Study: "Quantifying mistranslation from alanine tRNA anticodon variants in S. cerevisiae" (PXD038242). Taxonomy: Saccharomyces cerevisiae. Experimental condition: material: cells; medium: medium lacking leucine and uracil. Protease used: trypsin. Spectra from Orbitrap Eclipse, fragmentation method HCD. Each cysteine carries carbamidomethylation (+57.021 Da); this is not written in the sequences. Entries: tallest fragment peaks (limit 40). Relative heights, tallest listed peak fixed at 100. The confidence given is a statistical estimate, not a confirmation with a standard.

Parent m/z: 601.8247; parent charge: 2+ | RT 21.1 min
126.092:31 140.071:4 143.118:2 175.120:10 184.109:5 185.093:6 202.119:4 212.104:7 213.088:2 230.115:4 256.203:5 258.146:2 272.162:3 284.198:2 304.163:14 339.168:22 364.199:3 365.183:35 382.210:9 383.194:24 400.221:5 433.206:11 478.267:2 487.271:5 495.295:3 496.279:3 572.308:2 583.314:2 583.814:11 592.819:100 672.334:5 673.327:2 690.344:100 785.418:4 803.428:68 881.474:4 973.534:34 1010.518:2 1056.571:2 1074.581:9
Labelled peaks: 175.120 (y1) | 304.163 (y2) | 433.206 (y3) | 690.344 (y5) | 803.428 (y6) | 973.534 (y7) | 487.271 (y7++) | 1074.581 (y8) | 230.115 (b2) | 400.221 (b3) | 672.334 (y5-H2O) | 785.418 (y6-H2O) | 478.267 (y7-H2O++) | 1056.571 (y8-H2O) | 212.104 (b2-H2O) | 213.088 (b2-NH3) | 382.210 (b3-H2O) | 383.194 (b3-NH3) | 495.295 (b4-H2O) | 496.279 (b4-NH3) | 583.314 (b5-NH3) | 881.474 (b7-H2O) | 1010.518 (b8-H2O) | 202.119 (a2) | 592.819 (prec-H2O++) | 256.203 (internal K(+42.01)L-CO) | 258.146 (internal SK(+42.01)) | 272.162 (internal TK(+42.01)) | 284.198 (internal K(+42.01)L) | 126.092 (immonium K(ac)-NH3) | 143.118 (immonium K(ac))
Match: QTK(+42.01)LSK(+42.01)EER (0.90)
Modifications: acetylation on K3 and acetylation on K6; Elemental formula: C50H87N15O19; Calculated mass: 1201.6303 Da; Mass error: +3.8 ppm; Share of listed intensity explained: 84%; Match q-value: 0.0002; Source protein: Large ribosomal subunit protein uL18 (RPL5, P26321); Position in protein: 274-282; Taxon: Saccharomyces cerevisiae